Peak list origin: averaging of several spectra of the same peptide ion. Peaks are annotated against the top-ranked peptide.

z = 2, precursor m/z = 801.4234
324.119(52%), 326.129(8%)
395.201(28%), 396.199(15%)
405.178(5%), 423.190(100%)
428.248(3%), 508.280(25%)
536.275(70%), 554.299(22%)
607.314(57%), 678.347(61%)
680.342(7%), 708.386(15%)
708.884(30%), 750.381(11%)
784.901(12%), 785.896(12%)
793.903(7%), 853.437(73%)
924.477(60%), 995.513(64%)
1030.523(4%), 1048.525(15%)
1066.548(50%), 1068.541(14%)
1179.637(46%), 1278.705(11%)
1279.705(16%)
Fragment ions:
554.299,y4
853.437,y7
924.477,y8
995.513,y9
1066.548,y10
1179.637,y11
1278.705,y12
708.386,y13++
324.119,b3
423.190,b4
536.275,b5
607.314,b6
678.347,b7
1048.525,b11
405.178,b4-H2O
1030.523,b11-H2O
395.201,a4
508.280,a5
396.199,a4 isotope
1279.705,y12 isotope
Assignment: GEHVLAAAGEIHLER
Confidence: 99%
Close rivals: -
Molecular formula: C69H112N22O22
Calculated mass: 1600.8322 Da
Explained intensity: 89%

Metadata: Origin (species): Zea mays. Fragmentation method: CID.